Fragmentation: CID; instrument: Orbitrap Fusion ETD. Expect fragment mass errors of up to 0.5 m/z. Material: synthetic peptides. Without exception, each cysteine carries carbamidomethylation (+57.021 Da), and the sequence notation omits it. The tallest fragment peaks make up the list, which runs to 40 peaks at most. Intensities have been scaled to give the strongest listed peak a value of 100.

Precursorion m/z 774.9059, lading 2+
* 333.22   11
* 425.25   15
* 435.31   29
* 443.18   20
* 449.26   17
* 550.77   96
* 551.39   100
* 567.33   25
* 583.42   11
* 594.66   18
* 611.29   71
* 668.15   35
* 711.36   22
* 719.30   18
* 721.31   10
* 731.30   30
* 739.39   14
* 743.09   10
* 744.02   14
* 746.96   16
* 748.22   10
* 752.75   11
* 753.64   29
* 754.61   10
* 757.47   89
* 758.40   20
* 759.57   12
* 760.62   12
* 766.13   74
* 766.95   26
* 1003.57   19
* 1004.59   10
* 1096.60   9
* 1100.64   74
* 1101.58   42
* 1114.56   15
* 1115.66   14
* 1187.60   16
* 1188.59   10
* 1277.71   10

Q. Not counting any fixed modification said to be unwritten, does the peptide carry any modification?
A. No, there is none to report.

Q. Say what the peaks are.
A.
435.31,y3 +YPR
425.25,y7²⁺
1003.57,y9 +PG
1100.64,y10 +P
550.77,y10²⁺
1187.60,y11 +S
668.15,y12²⁺ +F
449.26,b4
1114.56,b11
1277.71,b12 +Y
731.30,y6-NH3
1096.60,b11-H2O
766.13,precursor-H2O²⁺
1004.59,y9+i
1101.58,y10+i
1115.66,b11+i
1188.59,y11+i

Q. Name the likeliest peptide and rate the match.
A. LTFSPPGTEAIYPR
Reliability: near certain, 99%

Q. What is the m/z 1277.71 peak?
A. That peak, m/z 1277.71, is b12: the first 12 residues (LTFSPPGTEAIY), charge 1+.

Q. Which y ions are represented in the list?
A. y3, y7, y9, y10, y11 and y12.